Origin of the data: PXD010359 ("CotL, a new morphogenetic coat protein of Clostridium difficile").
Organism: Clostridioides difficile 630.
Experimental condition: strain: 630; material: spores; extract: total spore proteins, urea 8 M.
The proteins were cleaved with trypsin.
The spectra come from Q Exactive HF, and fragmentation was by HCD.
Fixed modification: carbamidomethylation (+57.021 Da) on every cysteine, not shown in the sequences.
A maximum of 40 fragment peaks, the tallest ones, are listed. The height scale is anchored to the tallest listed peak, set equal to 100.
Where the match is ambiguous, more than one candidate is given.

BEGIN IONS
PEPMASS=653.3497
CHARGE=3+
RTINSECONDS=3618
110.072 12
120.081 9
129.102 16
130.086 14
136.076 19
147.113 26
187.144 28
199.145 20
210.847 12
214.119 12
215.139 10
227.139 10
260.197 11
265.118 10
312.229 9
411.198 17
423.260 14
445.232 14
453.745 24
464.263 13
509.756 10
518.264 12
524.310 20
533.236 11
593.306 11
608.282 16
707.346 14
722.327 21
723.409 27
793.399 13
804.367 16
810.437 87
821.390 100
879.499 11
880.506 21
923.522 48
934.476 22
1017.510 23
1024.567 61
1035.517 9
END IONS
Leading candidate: VNLHENNITLSAQTYIK [near certain]
PTMs: none; Precursor mass error: +0.2 ppm; Cleavages seen: 13 of 16; Source protein: Acyltransferase (CD630_15190, Q18C37); Protein positions: 103-119; Species: Clostridioides difficile; Order not shown by the fragments: V1-N2, L3-H4, A12-Q13
Explained peaks: imm. H = 110.072 | y1-H2O = 129.102 | y1-NH3 = 130.086 | imm. Y = 136.076 | y1 = 147.113 | int. IT-CO = 187.144 | b2 = 214.119 | int. IT = 215.139 | y2 = 260.197 | int. TY = 265.118 | b7++ = 411.198 | y3 = 423.260 | b4 = 464.263 | b9-NH3++ = 509.756 | b9++ = 518.264 | y4 = 524.310 | b5 = 593.306 | b6 = 707.346 | y6 = 723.409 | a7 = 793.399 | b7-NH3 = 804.367 | y7 = 810.437 | b7 = 821.390 | y8 = 923.522 | b8 = 934.476 | b9-H2O = 1017.510 | y9 = 1024.567 | b9 = 1035.517